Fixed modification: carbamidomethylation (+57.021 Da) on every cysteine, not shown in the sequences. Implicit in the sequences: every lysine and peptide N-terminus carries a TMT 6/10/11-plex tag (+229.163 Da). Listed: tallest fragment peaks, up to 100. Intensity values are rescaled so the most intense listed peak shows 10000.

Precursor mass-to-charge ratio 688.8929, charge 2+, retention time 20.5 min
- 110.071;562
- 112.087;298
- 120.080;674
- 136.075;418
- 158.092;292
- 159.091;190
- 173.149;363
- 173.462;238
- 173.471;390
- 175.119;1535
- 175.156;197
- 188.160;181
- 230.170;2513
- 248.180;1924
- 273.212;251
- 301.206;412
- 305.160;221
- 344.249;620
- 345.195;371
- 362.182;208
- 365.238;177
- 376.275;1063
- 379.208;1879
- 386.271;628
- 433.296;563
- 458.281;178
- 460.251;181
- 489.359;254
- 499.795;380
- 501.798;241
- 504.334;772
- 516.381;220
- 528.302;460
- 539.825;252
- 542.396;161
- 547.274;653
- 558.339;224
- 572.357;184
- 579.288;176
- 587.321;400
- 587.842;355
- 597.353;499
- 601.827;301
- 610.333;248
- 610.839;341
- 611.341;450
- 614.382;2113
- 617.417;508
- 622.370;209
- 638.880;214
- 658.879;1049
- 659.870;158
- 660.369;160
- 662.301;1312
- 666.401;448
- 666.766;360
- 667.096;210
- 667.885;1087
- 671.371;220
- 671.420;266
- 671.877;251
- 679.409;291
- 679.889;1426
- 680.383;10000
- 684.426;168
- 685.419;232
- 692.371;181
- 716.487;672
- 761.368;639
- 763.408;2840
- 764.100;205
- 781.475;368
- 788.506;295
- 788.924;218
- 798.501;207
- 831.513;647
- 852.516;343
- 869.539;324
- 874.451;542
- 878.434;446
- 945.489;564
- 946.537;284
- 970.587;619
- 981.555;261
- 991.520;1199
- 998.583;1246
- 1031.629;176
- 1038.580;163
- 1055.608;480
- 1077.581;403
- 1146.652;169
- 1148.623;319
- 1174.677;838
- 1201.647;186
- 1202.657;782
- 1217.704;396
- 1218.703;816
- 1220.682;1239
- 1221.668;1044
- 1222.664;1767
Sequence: RLDAIAEGFR
Match probability: 99%
Modifications: only the fixed ones | Formula: C58[13C]4H102N17[15N]O17 | Calculated monoisotopic mass: 1375.7775 Da | Intensity explained: 50% | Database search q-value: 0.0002 | Protein: Putative TATA binding protein interacting protein (CTHT_0027780, G0S784) | Organism: Chaetomium thermophilum | Measured neutral mass: 1375.771 Da
Peak labels:
175.119  y1
379.208  y3
579.288  y5
692.371  y6
763.408  y7
878.434  y8
991.520  y9
386.271  b1
614.382  b3
685.419  b4
798.501  b5
869.539  b6
998.583  b7
499.795  b7^2
1055.608  b8
528.302  b8^2
158.092  y1-NH3
305.160  y2-NH3
362.182  y3-NH3
597.353  b3-NH3
781.475  b5-NH3
852.516  b6-NH3
981.555  b7-NH3
1038.580  b8-NH3
970.587  a7
679.889  prec-H2O^2
680.383  prec-NH3^2
112.087  imm R-NH3
120.080  imm F
230.170  intact tag

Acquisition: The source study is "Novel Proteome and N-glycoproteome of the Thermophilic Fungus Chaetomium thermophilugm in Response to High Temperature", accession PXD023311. The biological source of the sample is Thermochaetoides thermophila. Experimental condition: strain: CGMCC 3.17990; material: mycelium; medium: CCM medium; time: 3 days growth; temperature: 30, 50 and 55 °C mixed in one TMT set; fraction: 15. Enzyme used for proteolysis: trypsin. Note that the data were acquired on Q Exactive Plus with HCD fragmentation.